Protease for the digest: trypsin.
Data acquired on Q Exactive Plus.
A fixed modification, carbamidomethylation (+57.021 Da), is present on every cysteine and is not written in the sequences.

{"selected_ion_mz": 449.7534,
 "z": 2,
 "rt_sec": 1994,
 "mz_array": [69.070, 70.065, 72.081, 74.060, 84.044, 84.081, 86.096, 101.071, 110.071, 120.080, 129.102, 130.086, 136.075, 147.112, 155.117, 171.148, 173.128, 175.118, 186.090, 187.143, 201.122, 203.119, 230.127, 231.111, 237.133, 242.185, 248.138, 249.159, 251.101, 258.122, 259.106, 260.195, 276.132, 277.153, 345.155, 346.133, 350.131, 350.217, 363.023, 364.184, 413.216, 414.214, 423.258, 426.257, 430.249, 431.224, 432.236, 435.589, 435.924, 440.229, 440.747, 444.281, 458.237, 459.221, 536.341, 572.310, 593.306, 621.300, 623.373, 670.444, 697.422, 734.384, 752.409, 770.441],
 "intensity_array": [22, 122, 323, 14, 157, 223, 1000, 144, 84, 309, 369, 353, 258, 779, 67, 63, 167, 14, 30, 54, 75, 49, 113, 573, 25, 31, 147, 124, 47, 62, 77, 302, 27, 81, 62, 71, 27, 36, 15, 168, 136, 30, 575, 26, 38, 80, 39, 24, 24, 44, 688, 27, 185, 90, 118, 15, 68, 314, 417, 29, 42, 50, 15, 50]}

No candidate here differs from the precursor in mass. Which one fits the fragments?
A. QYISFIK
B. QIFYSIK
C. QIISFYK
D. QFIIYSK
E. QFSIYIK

E

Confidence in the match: firm, 99%
Annotation: 84.044 immonium Q-NH3, 84.081 immonium K-NH3, 86.096 immonium L/I, 101.071 a1, 120.080 immonium F, 129.102 y1-H2O, 130.086 y1-NH3, 136.075 immonium Y, 147.112 y1, 173.128 internal SI-CO, 201.122 internal SI, 242.185 y2-H2O, 248.138 a2, 249.159 internal IY-CO, 258.122 b2-H2O, 259.106 b2-NH3, 260.195 y2, 276.132 b2, 277.153 internal IY, 345.155 b3-H2O, 364.184 internal SIY, 423.258 y3, 440.747 parent-H2O++, 458.237 b4-H2O, 459.221 b4-NH3, 536.341 y4, 621.300 b5-H2O, 623.373 y5, 734.384 b6-H2O, 770.441 y6